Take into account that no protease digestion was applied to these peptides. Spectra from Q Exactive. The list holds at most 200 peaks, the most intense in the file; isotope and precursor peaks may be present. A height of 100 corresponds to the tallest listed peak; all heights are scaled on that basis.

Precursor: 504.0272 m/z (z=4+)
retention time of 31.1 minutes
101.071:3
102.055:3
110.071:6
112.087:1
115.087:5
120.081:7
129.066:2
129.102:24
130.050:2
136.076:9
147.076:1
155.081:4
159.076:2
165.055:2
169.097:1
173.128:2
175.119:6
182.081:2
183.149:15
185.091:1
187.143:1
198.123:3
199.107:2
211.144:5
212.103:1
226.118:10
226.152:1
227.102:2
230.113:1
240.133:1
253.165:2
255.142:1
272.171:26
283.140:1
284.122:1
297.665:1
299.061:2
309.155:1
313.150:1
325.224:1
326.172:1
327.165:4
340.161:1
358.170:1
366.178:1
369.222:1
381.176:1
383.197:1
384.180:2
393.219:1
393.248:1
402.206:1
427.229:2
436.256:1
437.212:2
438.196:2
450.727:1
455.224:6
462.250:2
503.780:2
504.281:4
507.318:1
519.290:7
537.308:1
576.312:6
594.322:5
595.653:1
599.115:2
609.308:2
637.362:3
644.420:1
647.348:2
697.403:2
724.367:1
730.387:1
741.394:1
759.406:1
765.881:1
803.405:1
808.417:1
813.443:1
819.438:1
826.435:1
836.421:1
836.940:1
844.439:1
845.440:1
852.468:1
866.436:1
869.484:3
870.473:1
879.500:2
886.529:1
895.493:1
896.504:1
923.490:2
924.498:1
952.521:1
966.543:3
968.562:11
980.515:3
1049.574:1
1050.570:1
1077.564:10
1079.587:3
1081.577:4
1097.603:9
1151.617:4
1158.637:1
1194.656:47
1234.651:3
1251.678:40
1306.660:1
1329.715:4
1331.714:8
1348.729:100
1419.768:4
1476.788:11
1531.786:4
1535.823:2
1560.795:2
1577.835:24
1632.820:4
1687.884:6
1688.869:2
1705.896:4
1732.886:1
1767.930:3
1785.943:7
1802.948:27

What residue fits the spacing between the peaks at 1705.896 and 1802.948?
The step is 97.052; proline (P) has residue mass 97.053 and matches it.

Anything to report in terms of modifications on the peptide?
None.

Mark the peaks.
101.07 Imm-Q, 102.06 Imm-E, 112.09 Imm-R-NH3, 129.07 internal-GA, 155.08 internal-PG, 159.08 internal-TG, 169.10 internal-AP, 175.12 y1+, 183.15 a2+, 185.09 internal-SP, 198.12 internal-PQ-CO, 199.11 internal-PE-CO, 211.14 b2+, 212.10 internal-QT-H2O, 226.12 internal-PQ, 227.10 internal-PE, 230.11 internal-QT, 255.14 y2-NH3+, 272.17 y2+, 283.14 internal-GAPG, 284.12 internal-GPE, 309.16 internal-PQT-H2O, 326.17 internal-PEV, 327.17 internal-PQT, 358.17 internal-QTGA, 381.18 internal-PGPE, 427.23 y16++++, 436.26 b4+, 455.22 internal-PQTGA, 519.29 b5-H2O+, 576.31 b6-H2O+, 594.32 b6+, 647.35 b7-H2O+, 724.37 y6-NH3+, 730.39 y14-NH3++, 741.39 y6+, 819.44 b9+, 844.44 y16-H2O++, 852.47 y7-NH3+, 968.56 y8+, 1079.59 y9-H2O+, 1097.60 y9+, 1194.66 y10+, 1234.65 y11-NH3+, 1251.68 y11+, 1331.71 y12-NH3+, 1348.73 y12+, 1419.77 y13+, 1476.79 y14+, 1577.84 y15+, 1687.88 y16-H2O+, 1705.90 y16+, 1802.95 y17+

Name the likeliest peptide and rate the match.
PLPQTGAPGPEVKSPREPR
Reliability: very high, 99%